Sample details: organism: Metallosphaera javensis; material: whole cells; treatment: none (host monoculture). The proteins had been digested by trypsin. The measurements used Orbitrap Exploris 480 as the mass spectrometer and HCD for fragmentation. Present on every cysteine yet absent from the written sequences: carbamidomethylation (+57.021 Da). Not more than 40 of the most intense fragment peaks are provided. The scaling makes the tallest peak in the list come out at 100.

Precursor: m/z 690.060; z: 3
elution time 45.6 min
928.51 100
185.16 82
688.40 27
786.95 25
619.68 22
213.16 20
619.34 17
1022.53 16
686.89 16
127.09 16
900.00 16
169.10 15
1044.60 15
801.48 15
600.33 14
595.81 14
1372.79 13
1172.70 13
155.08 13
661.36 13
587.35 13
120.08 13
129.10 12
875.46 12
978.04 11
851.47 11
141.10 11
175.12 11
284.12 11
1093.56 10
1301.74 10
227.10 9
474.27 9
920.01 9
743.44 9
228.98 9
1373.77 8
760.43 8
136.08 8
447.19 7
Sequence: LVGPESLAEKDKLTLEVAR - 0.99
Mods: none; Elemental formula: C91H158N24O30; Cleavages seen: 15 of 18; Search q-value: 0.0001; Neutral mass: 2067.158 Da
Annotation: 928.51 -> y17++; 185.16 -> a2; 688.40 -> y6; 786.95 -> y14++; 619.68 -> y17+++ iso1; 213.16 -> b2; 619.34 -> y17+++; 686.89 -> y12++; 127.09 -> internal GP-CO; 900.00 -> y16++; 1044.60 -> y9; 801.48 -> y7; 600.33 -> y16+++; 1372.79 -> y12; 1172.70 -> y10; 155.08 -> internal GP; 587.35 -> y5; 978.04 -> y18++; 851.47 -> y15++; 175.12 -> y1; 284.12 -> internal GPE; 1301.74 -> y11; 227.10 -> internal PE; 474.27 -> y4; 743.44 -> y13++